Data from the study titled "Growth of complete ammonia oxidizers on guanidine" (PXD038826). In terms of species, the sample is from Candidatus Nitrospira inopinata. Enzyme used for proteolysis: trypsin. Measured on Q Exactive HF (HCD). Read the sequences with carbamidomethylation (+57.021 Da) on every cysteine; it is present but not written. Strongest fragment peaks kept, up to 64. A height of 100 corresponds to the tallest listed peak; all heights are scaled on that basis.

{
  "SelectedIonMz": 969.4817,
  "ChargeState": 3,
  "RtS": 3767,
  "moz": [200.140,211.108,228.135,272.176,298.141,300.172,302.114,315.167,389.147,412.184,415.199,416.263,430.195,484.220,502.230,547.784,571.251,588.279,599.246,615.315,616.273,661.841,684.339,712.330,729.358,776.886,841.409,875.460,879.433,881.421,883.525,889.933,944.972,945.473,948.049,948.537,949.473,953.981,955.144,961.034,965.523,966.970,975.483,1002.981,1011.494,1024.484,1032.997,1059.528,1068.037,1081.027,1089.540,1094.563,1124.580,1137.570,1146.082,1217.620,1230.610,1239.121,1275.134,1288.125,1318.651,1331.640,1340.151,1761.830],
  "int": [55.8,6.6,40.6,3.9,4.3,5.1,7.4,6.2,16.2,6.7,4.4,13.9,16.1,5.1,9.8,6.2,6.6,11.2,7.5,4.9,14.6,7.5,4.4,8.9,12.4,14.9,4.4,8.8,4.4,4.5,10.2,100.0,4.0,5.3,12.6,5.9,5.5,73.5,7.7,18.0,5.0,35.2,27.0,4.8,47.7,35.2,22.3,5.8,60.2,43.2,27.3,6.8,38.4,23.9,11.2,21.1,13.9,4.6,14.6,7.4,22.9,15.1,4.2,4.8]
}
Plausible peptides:
#1 NLSDWLLDK(carb)PETEVEERYTELGAR (good)
Modifications: carbamylation on K9
Formula: C126H196N34O45
Calculated mass: 2905.4094 Da
Matched intensity: 63%
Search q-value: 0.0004
Measured neutral mass: 2905.423 Da
Fragment annotation: 416.26 (y4); 965.52 (y8); 1094.56 (y9); 547.78 (y9^2+); 661.84 (y11^2+); 776.89 (y13^2+); 841.41 (y14^2+); 889.93 (y15^2+); 975.48 (y16^2+); 1033.00 (y17^2+); 1089.54 (y18^2+); 1146.08 (y19^2+); 1239.12 (y20^2+); 1340.15 (y22^2+); 228.14 (b2); 315.17 (b3); 430.20 (b4); 616.27 (b5); 729.36 (b6); 1761.83 (y15-NH3); 881.42 (y15-NH3^2+); 966.97 (y16-NH3^2+); 1024.48 (y17-NH3^2+); 1081.03 (y18-NH3^2+); 1137.57 (y19-NH3^2+); 1230.61 (y20-NH3^2+); 1288.13 (y21-NH3^2+); 1331.64 (y22-NH3^2+); 211.11 (b2-NH3); 298.14 (b3-NH3); 412.18 (b4-H2O); 599.25 (b5-NH3); 712.33 (b6-NH3); 200.14 (a2); 588.28 (a5); 272.18 (int(WL-CO)); 300.17 (int(WL)); 302.11 (int(DW)); 389.15 (int(SDW)); 415.20 (int(DWL)); 502.23 (int(LSDW))